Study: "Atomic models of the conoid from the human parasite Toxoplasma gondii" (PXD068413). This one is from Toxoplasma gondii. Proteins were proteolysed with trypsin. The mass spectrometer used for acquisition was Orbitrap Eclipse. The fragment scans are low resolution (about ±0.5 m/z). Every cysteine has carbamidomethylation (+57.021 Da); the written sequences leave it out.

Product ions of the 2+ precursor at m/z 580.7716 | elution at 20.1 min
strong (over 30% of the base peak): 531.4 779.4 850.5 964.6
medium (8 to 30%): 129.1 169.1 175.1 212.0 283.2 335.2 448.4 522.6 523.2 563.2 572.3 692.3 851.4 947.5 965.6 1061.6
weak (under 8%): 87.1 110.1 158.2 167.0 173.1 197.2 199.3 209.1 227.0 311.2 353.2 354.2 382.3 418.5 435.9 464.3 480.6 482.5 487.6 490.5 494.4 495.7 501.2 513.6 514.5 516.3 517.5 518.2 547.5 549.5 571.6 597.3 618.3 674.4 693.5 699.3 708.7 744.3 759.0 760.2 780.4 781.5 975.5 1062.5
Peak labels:
  175.1 y1 +R
  335.2 y2 +C
  448.4 y3 +I
  563.2 y4 +D
  692.3 y5 +E
  779.4 y6 +S
  850.5 y7 +A
  964.6 y8 +N
  1061.6 y9 +P
  531.4 y9²⁺
  197.2 b2 +VP
  311.2 b3 +N
  382.3 b4 +A
  158.2 y1-NH3
  674.4 y5-H2O
  947.5 y8-NH3
  169.1 a2
  283.2 a3
  354.2 a4
  693.5 y5 M+1
  780.4 y6 M+1
  851.4 y7 M+1
  965.6 y8 M+1
  1062.5 y9 M+1
Candidate sequences:
* VPNASEDICR	high, 99%
Elemental formula: C46H77N15O18S
Monoisotopic mass: 1159.5292 Da
Error: -0.5 ppm
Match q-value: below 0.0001
Source protein: Uncharacterized protein (TGME49_253140, S8F7L6)
Protein positions: 931-940
Taxon: Toxoplasma gondii
Measured neutral mass: 1159.529 Da